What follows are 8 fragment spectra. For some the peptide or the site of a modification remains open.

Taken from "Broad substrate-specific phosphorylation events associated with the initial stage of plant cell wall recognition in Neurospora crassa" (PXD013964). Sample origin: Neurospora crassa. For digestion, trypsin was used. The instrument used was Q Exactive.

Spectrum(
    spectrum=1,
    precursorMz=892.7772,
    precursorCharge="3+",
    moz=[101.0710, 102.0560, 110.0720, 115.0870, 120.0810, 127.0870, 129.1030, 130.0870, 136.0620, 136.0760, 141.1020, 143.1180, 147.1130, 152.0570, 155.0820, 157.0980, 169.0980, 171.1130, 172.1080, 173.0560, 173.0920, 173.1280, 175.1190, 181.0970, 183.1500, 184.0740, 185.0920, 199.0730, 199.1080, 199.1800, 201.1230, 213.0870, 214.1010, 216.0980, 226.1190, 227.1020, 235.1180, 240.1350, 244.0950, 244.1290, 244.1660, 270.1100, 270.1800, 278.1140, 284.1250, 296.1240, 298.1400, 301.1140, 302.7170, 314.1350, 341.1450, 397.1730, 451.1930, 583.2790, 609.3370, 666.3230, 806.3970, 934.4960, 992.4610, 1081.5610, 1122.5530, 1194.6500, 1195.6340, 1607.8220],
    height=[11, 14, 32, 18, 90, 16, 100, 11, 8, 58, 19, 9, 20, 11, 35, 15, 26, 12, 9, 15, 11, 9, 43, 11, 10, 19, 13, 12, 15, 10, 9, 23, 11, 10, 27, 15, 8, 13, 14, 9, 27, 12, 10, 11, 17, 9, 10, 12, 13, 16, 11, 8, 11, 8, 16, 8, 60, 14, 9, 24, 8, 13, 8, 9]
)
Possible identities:
- DGAGPAPDTTSVGENIIFKPSFNWR, 90%
Identified fragments: 102.06 imm(E) | 120.08 imm(F) | 173.06 b2 | 175.12 y1 | 216.10 a3 | 226.12 internal AGP | 244.10 b3 | 244.13 internal SVG | 284.13 internal APD | 296.12 internal PDT-H2O | 301.11 b4 | 314.14 internal PDT | 451.19 b6-H2O | 806.40 y6 | 934.50 y7 | 1081.56 y8 | 1194.65 y9 | 1607.82 y13

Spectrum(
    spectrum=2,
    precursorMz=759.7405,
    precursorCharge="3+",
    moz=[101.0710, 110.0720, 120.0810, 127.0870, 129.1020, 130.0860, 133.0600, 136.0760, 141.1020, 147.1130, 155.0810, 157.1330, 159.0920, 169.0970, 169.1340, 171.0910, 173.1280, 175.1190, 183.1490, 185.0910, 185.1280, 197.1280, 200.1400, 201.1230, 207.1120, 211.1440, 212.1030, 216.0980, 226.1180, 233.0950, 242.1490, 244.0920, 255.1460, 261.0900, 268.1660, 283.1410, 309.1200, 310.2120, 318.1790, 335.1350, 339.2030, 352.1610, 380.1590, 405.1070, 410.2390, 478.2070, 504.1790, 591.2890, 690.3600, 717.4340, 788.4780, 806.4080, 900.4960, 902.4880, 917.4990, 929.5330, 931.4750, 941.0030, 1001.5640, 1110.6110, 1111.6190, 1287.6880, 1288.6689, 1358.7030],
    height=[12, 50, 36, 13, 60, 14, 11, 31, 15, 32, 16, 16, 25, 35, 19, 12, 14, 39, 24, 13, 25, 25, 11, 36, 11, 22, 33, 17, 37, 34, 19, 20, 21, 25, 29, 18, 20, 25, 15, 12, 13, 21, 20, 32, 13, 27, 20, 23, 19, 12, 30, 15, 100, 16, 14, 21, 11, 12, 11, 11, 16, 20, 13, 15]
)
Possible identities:
- GPGANPAVAALAGNDNVAFRPAVK, 90%
Identified fragments: 120.08 imm(F) | 127.09 a2 | 129.10 y1-H2O | 130.09 y1-NH3 | 147.11 y1 | 155.08 b2 | 212.10 b3 | 226.12 internal PGA | 242.15 internal AVA | 255.15 a4 | 268.17 internal PAV | 283.14 b4 | 318.18 internal VAF | 339.20 internal PAVA | 380.16 b5-NH3 | 410.24 internal PAVAA | 717.43 y6 | 788.48 y7 | 806.41 b10 | 902.49 b11-NH3 | 941.00 y19(2+) | 1110.61 y23(2+) | 1287.69 y12 | 1358.70 y13

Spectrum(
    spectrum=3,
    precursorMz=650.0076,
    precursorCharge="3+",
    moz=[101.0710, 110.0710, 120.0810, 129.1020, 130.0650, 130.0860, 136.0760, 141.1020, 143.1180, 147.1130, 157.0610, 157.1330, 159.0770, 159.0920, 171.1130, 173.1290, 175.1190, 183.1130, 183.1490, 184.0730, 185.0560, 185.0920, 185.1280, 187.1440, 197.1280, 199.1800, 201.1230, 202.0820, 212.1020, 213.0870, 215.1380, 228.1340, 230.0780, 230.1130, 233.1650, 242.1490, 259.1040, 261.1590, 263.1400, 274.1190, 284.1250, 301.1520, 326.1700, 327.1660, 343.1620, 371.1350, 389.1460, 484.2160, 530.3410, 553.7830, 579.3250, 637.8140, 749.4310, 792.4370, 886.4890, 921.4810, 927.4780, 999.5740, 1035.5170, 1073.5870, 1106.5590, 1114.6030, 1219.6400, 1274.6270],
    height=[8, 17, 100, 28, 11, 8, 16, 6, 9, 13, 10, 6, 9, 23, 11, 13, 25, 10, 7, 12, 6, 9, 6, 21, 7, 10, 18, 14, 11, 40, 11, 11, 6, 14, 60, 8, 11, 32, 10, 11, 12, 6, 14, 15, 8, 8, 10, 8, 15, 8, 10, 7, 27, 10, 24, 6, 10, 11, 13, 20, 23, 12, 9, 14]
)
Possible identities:
- LFATGALC(cam)DLHVAFASVR, 90%
Identified fragments: 110.07 imm(H) | 120.08 imm(F) | 175.12 y1 | 212.10 internal ATG-H2O | 230.11 internal ATG | 233.17 a2 | 242.15 internal GAL | 261.16 b2 | 301.15 internal ATGA | 389.15 internal LC(cam)D | 579.33 y5 | 637.81 y11(2+) | 749.43 y7 | 886.49 y8 | 999.57 y9 | 1114.60 y10 | 1274.63 y11

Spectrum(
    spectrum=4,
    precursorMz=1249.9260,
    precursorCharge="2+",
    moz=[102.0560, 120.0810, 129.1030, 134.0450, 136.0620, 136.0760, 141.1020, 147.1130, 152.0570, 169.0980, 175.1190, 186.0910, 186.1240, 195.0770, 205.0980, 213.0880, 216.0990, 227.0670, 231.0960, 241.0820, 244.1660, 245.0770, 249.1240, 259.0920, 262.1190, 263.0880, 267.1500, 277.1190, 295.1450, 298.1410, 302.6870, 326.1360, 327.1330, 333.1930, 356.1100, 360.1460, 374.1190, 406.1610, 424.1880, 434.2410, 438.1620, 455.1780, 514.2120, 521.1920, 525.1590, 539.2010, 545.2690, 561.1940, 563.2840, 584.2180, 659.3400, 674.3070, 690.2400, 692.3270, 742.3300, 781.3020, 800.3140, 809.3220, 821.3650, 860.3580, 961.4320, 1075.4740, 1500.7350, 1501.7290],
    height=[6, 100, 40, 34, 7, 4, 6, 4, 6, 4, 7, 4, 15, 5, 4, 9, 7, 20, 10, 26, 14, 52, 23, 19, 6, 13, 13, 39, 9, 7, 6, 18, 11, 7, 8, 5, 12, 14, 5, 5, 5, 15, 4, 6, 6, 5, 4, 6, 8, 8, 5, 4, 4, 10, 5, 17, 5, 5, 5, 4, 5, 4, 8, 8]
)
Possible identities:
- FGKTEEES(ph)ANES(ph)DDGGFFEED, 99%
Identified fragments: 102.06 imm(E) | 120.08 imm(F) | 134.05 y1 | 205.10 b2 | 245.08 y2-H2O | 262.12 internal GGF | 263.09 y2 | 333.19 b3 | 374.12 y3-H2O | 406.16 internal FEE | 424.19 internal FFE | 434.24 b4 | 521.19 y4-H2O | 539.20 y4 | 545.27 b5-H2O | 563.28 b5 | 692.33 b6 | 800.31 y7 | 821.37 b7 | 961.43 b9-H3PO4 | 1075.47 b10-H3PO4

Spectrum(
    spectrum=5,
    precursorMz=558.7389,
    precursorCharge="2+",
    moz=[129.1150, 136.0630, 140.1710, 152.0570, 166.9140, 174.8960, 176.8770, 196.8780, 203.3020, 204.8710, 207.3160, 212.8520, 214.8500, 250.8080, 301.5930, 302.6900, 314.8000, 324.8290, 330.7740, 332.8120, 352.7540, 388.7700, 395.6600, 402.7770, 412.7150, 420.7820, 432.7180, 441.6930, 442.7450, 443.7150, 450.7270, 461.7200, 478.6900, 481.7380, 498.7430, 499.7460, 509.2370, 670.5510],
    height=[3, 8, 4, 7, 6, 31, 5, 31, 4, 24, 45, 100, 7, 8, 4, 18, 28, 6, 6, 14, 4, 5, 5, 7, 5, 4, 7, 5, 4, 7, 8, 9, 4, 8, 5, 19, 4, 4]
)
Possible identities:
- (ac)-SGSYGGGGYGGR, 60%
- something else, 40%
Identified fragments: 129.12 imm(R) | 509.24 y5

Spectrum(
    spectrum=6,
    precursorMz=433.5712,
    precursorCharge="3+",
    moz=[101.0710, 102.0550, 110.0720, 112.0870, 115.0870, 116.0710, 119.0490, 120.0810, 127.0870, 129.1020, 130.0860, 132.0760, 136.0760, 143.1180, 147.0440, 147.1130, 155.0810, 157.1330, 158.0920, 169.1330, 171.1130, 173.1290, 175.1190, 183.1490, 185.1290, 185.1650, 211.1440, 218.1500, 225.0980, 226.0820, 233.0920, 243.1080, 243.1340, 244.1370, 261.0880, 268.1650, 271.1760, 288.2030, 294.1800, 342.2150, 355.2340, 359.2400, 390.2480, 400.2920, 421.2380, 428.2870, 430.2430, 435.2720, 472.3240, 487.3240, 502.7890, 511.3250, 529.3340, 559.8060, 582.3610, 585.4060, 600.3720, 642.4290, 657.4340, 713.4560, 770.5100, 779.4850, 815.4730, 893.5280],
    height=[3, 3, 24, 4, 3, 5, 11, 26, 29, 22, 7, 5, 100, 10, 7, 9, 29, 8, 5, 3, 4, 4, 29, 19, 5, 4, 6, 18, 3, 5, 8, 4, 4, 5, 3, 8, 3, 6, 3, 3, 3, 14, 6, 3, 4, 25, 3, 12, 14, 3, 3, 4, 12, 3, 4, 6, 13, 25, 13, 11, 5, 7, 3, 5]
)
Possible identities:
- YNQNHGIIALR, 99%
Identified fragments: 101.07 imm(Q) | 110.07 imm(H) | 112.09 imm(R-NH3) | 136.08 imm(Y) | 158.09 y1-NH3 | 175.12 y1 | 261.09 b2-NH3 | 271.18 y2-NH3 | 288.20 y2 | 342.22 y3-NH3 | 355.23 internal GIIA | 359.24 y3 | 390.25 y7(2+) | 472.32 y4 | 502.79 y9-NH3(2+) | 559.81 y10-NH3(2+) | 585.41 y5 | 642.43 y6 | 779.49 y7 | 893.53 y8

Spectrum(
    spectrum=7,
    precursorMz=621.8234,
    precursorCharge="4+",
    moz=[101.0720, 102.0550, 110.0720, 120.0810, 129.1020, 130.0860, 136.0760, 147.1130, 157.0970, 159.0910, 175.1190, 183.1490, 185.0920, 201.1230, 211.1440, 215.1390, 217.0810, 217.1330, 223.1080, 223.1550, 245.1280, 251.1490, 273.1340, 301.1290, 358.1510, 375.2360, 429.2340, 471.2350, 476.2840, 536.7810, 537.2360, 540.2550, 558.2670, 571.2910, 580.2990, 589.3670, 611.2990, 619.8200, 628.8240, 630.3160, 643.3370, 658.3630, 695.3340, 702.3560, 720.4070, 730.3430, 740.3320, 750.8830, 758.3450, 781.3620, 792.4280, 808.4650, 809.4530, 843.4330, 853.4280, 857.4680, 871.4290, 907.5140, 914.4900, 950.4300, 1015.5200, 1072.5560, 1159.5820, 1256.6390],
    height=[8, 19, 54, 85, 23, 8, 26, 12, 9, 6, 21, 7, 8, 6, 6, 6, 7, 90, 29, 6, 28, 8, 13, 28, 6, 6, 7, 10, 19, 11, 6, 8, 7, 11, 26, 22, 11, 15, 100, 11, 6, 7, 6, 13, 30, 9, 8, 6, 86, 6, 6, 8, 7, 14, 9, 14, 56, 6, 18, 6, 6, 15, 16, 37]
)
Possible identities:
- HYGLSAELIPFPSGTGHMITSLR, 99%
Identified fragments: 102.06 imm(E) | 110.07 imm(H) | 120.08 imm(F) | 136.08 imm(Y) | 157.10 internal PS-CO | 175.12 y1 | 183.15 internal IP-CO | 185.09 internal PS | 201.12 internal LS | 211.14 internal IP | 215.14 internal IT | 217.13 internal PF-CO | 245.13 internal PF | 273.13 a2 | 301.13 b2 | 358.15 b3 | 375.24 y3 | 429.23 y7(2+) | 471.24 b4 | 476.28 y4 | 536.78 y10(2+) | 540.26 b5-H2O | 558.27 b5 | 571.29 y11-H2O(2+) | 580.30 y11(2+) | 589.37 y5 | 611.30 b6-H2O | 619.82 y12-H2O(2+) | 628.82 y12(2+) | 702.36 y13(2+) | 720.41 y6 | 740.33 b7-H2O | 750.88 y14(2+) | 758.35 b7 | 843.43 a8 | 853.43 b8-H2O | 857.47 y7 | 871.43 b8 | 914.49 y8 | 1072.56 y10 | 1159.58 y11 | 1256.64 y12

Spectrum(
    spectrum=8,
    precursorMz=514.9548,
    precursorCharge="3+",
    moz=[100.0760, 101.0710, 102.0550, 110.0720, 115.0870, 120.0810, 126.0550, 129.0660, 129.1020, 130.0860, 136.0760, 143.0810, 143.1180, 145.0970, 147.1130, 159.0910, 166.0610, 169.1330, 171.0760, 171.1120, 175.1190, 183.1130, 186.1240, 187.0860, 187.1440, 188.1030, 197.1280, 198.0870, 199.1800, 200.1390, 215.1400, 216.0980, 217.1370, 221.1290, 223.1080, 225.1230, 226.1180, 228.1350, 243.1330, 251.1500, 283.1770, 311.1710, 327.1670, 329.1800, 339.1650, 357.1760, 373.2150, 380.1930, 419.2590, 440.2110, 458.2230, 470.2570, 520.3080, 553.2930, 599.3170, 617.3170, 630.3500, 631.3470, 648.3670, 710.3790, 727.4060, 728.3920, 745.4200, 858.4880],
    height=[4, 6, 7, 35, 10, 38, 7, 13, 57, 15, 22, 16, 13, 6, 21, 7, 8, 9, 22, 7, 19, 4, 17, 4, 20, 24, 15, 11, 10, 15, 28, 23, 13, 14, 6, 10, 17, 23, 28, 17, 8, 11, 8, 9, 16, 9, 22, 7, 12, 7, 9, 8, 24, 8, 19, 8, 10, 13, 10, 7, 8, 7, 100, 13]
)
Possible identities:
- NTLELNLPQTSGKK, 99%
Identified fragments: 101.07 imm(Q) | 102.06 imm(E) | 129.10 y1-H2O | 130.09 y1-NH3 | 147.11 y1 | 188.10 a2 | 198.09 b2-H2O | 216.10 b2 | 311.17 b3-H2O | 327.17 internal PQT | 329.18 b3 | 339.17 internal ELN-H2O | 357.18 internal ELN | 373.22 y7(2+) | 419.26 y4 | 440.21 b4-H2O | 458.22 b4 | 470.26 internal LELN | 520.31 y5 | 553.29 b5-H2O | 599.32 y11-NH3(2+) | 630.35 y6-H2O | 631.35 y6-NH3 | 648.37 y6 | 727.41 y7-H2O | 728.39 y7-NH3 | 745.42 y7